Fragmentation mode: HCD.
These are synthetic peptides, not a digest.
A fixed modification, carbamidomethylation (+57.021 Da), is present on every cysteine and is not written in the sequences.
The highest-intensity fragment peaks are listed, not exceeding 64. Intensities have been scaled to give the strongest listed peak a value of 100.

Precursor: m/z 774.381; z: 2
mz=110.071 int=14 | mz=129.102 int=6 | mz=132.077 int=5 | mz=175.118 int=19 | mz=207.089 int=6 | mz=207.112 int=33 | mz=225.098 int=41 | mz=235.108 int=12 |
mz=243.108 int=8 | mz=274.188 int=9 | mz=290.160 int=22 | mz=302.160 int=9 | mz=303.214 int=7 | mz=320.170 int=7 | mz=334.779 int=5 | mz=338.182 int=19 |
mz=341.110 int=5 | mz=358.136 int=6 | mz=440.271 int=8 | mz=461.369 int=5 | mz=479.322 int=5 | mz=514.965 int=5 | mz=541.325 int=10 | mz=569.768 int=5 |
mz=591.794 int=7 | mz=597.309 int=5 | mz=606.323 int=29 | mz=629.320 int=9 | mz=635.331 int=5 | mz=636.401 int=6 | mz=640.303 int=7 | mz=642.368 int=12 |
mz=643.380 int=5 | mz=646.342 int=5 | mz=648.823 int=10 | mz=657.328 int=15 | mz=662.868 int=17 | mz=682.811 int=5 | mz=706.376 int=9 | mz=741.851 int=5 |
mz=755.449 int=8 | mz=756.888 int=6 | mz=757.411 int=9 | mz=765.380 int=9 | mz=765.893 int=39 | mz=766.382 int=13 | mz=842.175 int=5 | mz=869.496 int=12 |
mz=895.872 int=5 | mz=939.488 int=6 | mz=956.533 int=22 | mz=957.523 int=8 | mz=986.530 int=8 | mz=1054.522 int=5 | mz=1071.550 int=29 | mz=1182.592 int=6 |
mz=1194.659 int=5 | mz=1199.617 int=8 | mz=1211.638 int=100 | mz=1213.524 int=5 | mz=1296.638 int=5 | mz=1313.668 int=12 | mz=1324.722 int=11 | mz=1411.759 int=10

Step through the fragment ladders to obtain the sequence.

The precursor has m/z 774.381 and charge 2+, which gives a neutral mass of 1546.747 Da.

y series, reading in from the C-terminus, initial value water plus a proton (19.018):
y1 175.118: +156.100 = R
y2 303.214: +128.096 = K
y3 440.271: +137.057 = H
y4 541.325: +101.054 = T
y5 642.368: +101.043 = T
y6 755.449: +113.081 = L/I
y7 869.496: +114.047 = N
y8 956.533: +87.037 = S
y9 1071.550: +115.017 = D
y10 1199.617: +128.067 = Q
y11 1313.668: +114.051 = N
MH+ minus the last y ion: 234.09 = a gap that could be A + Y, or F + S, or M(+15.99) + S

From these steps alone: [234.09 Da]NQDSNLTTHKR. I and L are not distinguished.

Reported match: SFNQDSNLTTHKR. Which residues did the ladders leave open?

Gap 234.09 -> SF (234.100)
The whole peptide comes to 1546.749 Da, against 1546.747 measured.

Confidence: 99%
Peak assignments:
110.071 → immonium H
175.118 → y1
207.112 → a2
235.108 → b2
303.214 → y2
358.136 → int NQD
440.271 → y3
541.325 → y4
591.794 → y10-NH3++
642.368 → y5
648.823 → y11-NH3++
657.328 → y11++
755.449 → y6
765.380 → parent-H2O++
869.496 → y7
939.488 → y8-NH3
956.533 → y8
1054.522 → y9-NH3
1071.550 → y9
1182.592 → y10-NH3
1199.617 → y10
1296.638 → y11-NH3
1313.668 → y11